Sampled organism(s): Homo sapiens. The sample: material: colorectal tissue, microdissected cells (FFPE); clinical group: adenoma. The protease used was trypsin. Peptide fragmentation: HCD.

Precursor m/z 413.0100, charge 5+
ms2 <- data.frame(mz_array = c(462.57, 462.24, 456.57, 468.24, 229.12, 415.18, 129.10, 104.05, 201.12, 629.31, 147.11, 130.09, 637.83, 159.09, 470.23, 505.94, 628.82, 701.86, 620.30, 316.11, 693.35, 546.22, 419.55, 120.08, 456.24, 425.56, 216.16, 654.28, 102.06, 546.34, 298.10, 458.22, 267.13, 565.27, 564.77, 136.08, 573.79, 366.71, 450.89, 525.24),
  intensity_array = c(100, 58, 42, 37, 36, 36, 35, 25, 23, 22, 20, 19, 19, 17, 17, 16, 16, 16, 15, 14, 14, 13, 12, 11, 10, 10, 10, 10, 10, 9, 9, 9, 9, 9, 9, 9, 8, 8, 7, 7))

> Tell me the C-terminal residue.
It is lysine (K).

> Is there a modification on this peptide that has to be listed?
No, nothing to report.

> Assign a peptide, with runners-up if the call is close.
VEADMIQQREEWDRKK
Match probability: 99%
Competing matches: none

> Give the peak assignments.
| m/z | ion |
|---|---|
| 102.06 | imm E |
| 104.05 | imm M |
| 129.10 | y(1)-H2O |
| 130.09 | y(1)-NH3 |
| 147.11 | y(1) |
| 159.09 | imm W |
| 201.12 | a(2) |
| 216.16 | y(3)^2 |
| 229.12 | b(2) |
| 298.10 | internal-EAD-H2O |
| 316.11 | internal-EAD |
| 366.71 | y(5)^2 |
| 415.18 | b(4) |
| 425.56 | y(9)^3 |
| 468.24 | y(10)^3 |
| 505.94 | y(11)^3 |
| 546.22 | b(5) |
| 546.34 | y(4) |
| 693.35 | y(10)-NH3^2 |
| 701.86 | y(10)^2 |

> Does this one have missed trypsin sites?
The number of missed sites is 3: after R9, R14 and K15.

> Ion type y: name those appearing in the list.
y1, y3, y4, y5, y9, y10 and y11.

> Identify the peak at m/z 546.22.
The peak at m/z 546.22 is assigned to b(5), which represents the first 5 residues (VEADM), charge 1+.

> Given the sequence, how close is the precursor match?
That is an error of +1.3 ppm, since the calculated m/z is 413.0095.